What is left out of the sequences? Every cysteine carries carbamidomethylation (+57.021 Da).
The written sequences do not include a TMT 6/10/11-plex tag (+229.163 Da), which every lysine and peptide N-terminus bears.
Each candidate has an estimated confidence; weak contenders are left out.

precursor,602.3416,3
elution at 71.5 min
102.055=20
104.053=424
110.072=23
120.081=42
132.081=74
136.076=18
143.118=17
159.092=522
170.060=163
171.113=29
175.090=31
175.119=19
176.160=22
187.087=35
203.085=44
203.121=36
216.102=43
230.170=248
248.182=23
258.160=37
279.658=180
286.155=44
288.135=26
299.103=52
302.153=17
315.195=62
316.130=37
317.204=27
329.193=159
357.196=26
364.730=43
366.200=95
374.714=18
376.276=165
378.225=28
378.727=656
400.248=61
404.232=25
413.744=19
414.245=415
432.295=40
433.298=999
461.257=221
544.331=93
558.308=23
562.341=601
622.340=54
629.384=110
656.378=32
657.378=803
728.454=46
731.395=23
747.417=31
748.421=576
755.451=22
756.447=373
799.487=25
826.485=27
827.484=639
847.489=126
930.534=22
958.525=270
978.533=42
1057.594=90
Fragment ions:
| m/z | ion |
|---|---|
| 102.055 | immonium E |
| 104.053 | immonium M |
| 143.118 | int VA-CO |
| 159.092 | immonium W |
| 171.113 | int VA |
| 175.090 | int AM-CO |
| 203.085 | int AM |
| 230.170 | intact tag |
| 258.160 | int VW-CO |
| 286.155 | int VW |
| 288.135 | int WE-CO |
| 302.153 | int VAM |
| 316.130 | int WE |
| 317.204 | b1 |
| 366.200 | y4-NH3 2+ |
| 374.714 | y4 2+ |
| 376.276 | y1 |
| 404.232 | b2 |
| 433.298 | y2 |
| 461.257 | b3 |
| 544.331 | y3-H2O |
| 558.308 | b4 |
| 562.341 | y3 |
| 629.384 | a5 |
| 657.378 | b5 |
| 728.454 | a6 |
| 731.395 | y4-NH3 |
| 748.421 | y4 |
| 756.447 | b6 |
| 799.487 | a7 |
| 827.484 | b7 |
| 847.489 | y5 |
| 930.534 | a8 |
| 958.525 | b8 |
| 978.533 | y6 |
| 1057.594 | b9 |
Possible identities:
- SSGPVVAMVWEGK - confident, 99%
Modified residues: only the fixed ones; Elemental formula: C76[13C]8H135N17[15N]2O22S; Calculated monoisotopic mass: 1803.9959 Da; Precursor mass error: +3.9 ppm; Bond coverage: 12 of 12; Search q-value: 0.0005; Source protein: Nucleoside diphosphate kinase (LOC100696772, A0A669C4A3); Location: 70-82; Protein's organism: Oreochromis niloticus; Cleavage: one end was not made by the enzyme; Order not fixed by the main ion series: none

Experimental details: The sample comes from Oreochromis niloticus niloticus. Conditions of this sample: fraction: 5. Proteolysis: trypsin. Instrument: Q Exactive; fragmentation: HCD.